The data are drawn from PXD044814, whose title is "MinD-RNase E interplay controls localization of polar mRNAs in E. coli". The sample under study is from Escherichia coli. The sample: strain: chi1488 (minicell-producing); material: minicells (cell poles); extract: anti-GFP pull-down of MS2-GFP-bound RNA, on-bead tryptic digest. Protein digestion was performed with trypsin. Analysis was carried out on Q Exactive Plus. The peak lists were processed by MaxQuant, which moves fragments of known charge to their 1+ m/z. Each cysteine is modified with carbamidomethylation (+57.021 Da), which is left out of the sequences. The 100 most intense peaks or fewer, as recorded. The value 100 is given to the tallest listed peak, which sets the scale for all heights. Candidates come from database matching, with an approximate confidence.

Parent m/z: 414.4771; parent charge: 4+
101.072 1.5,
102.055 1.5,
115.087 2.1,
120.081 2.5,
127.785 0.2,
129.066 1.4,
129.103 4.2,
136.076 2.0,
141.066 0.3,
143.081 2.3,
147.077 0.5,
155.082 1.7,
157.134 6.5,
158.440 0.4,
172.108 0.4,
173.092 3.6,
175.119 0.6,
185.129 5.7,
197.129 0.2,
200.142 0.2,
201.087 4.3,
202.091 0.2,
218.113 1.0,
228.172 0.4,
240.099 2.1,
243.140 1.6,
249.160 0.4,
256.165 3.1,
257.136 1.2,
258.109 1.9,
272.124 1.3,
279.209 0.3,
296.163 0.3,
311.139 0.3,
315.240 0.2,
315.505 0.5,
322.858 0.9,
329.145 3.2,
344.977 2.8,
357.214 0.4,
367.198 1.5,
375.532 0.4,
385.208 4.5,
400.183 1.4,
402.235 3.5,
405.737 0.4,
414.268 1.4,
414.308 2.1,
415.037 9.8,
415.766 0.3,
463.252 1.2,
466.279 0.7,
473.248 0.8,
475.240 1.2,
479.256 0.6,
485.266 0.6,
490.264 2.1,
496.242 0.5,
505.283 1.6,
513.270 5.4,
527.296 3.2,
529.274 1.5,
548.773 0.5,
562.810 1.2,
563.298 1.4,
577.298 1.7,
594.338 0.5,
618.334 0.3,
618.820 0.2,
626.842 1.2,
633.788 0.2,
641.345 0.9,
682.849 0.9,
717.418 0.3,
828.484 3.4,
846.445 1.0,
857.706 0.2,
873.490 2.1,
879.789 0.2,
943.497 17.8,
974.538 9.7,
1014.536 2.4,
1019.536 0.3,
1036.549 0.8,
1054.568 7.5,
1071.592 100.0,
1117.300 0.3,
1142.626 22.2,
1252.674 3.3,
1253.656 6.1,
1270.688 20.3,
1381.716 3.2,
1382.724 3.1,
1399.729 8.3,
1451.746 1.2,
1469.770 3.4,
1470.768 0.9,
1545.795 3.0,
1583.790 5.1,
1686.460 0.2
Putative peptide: LAAEQAPTGRVEREK
Confidence: very high, 99%
Other candidates: -
Monoisotopic mass: 1653.8798 Da; Precursor mass error: -0.3 ppm; Bond coverage: 7 of 14; Measured neutral mass: 1653.879 Da
Ion assignments: 101.072 [immonium Q], 102.055 [immonium E], 115.087 [internal AA-28], 129.103 [y1-18], 143.081 [internal AA], 157.134 [a2], 173.092 [internal AE-28], 185.129 [b2], 201.087 [internal AE], 202.091 [internal AE isotope], 228.172 [a3], 240.099 [internal EQ-18], 256.165 [b3], 258.109 [internal EQ], 272.124 [internal AAE], 329.145 [internal AEQ], 357.214 [a4], 367.198 [b4-18], 385.208 [b4], 400.183 [internal AAEQ], 479.256 [y8-17(2+)], 496.242 [b5-17], 513.270 [b5], 527.296 [y9-18(2+)], 562.810 [y10-18(2+)], 626.842 [y11-18(2+)], 873.490 [y7], 974.538 [y8], 1054.568 [y9-17], 1071.592 [y9], 1142.626 [y10], 1252.674 [y11-18], 1253.656 [y11-17], 1270.688 [y11], 1381.716 [y12-18], 1382.724 [y12-18 isotope], 1399.729 [y12]